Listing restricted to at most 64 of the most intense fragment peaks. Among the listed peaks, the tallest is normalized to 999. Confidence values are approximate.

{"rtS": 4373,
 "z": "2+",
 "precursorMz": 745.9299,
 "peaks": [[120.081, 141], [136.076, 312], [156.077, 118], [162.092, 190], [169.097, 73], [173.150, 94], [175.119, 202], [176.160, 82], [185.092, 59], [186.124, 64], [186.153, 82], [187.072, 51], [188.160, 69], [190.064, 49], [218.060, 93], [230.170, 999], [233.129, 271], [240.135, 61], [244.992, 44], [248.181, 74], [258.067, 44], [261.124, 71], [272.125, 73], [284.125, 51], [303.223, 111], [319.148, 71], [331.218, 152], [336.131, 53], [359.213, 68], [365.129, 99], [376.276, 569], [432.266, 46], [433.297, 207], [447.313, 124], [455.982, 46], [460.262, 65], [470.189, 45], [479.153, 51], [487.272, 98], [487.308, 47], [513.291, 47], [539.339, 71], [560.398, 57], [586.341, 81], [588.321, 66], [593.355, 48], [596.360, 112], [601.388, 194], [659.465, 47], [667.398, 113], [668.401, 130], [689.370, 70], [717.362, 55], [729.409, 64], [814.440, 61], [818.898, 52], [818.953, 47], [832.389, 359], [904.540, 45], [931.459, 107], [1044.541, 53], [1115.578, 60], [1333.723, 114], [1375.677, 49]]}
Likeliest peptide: (+229.16)-TEQEDVLAK(+229.16) (confident)
PTMs: a TMT 6/10/11-plex tag on the N-terminus and a TMT 6/10/11-plex tag on K9 | Molecular formula: C59[13C]8H113N13[15N]2O22 | Calculated mass: 1489.8394 Da | Intensity explained: 40% | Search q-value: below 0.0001 | Species: Mus musculus | Neutral mass: 1489.845 Da
Matched peaks:
376.28	y1
447.31	y2
560.40	y3
659.47	y4
331.22	b1
460.26	b2
588.32	b3
717.36	b4
832.39	b5
931.46	b6
1044.54	b7
1115.58	b8
303.22	a1
432.27	a2
689.37	a4
230.17	intact tag

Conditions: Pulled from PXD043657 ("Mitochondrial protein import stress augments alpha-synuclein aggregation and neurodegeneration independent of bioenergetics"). This one is from Mus musculus. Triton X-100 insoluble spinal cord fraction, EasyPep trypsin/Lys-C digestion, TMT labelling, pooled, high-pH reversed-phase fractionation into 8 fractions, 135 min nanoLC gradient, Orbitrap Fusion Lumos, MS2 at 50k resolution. Experimental condition: material: spinal cord, Triton X-100 insoluble fraction; extract: 0.5% Triton X-100 insoluble fraction. The proteins were cleaved with trypsin. Mass spectrometer used: Orbitrap Fusion Lumos.